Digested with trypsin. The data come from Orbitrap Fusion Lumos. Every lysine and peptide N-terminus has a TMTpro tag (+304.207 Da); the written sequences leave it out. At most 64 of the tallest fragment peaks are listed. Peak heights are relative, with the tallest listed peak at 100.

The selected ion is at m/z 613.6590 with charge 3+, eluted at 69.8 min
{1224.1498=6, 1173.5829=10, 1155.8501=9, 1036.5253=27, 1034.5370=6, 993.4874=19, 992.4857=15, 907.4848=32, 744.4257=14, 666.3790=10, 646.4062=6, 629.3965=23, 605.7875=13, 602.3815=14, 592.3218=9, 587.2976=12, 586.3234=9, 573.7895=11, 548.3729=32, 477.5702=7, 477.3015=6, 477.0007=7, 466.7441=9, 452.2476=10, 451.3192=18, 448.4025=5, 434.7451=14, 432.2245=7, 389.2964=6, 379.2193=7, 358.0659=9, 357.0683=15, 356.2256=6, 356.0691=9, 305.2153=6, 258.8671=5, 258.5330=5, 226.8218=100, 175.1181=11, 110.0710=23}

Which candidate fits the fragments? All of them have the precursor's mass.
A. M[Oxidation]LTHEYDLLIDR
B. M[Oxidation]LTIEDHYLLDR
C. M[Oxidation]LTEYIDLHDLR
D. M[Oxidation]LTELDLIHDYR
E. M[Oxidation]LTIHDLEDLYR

M[Oxidation]LTHEYDLLIDR, listed as A.

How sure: high, 99%
Marked peaks: {"110.0710": "imm. H", "175.1181": "y1", "305.2153": "intact tag", "452.2476": "b1", "466.7441": "b5++", "587.2976": "y9++", "592.3218": "p-CH4SO+++", "602.3815": "b3-CH4SO", "605.7875": "b7++", "629.3965": "y5", "666.3790": "b3", "744.4257": "y6", "907.4848": "y7", "1036.5253": "y8", "1173.5829": "y9"}